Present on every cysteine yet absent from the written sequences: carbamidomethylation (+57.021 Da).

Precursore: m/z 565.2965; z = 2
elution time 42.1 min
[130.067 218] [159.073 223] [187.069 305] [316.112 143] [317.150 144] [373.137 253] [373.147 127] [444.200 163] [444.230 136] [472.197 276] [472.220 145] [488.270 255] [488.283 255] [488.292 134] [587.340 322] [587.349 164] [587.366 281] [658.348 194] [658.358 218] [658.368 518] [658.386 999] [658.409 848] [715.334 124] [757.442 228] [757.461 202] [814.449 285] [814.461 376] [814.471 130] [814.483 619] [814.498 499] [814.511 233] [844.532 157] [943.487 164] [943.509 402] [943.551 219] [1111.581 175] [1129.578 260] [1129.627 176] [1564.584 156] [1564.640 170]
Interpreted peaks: 187.07 is b2; 316.11 is b3; 373.14 is b4; 472.20 is b5; 488.28 is y4; 587.35 is y5; 658.39 is y6; 757.46 is y7; 814.48 is y8; 943.51 is y9; 1129.58 is precursor
Call: DAEGVAVAELR [99%]
Modified residues: none
Precursor error: +0.8 ppm
Intensity explained: 36%
Cleavages seen: 6 of 10
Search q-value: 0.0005
Precursor neutral mass: 1128.578 Da
Order taken from the database: D1-A2, A8-R11

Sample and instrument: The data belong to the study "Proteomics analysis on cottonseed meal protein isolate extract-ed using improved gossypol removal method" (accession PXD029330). The sample analysed here came from Gossypium hirsutum. Sample conditions: material: cottonseed meal protein isolate; treatment: gossypol removal (phosphoric acid in ethanol). Digestion protease: trypsin. Data acquired on TripleTOF 6600.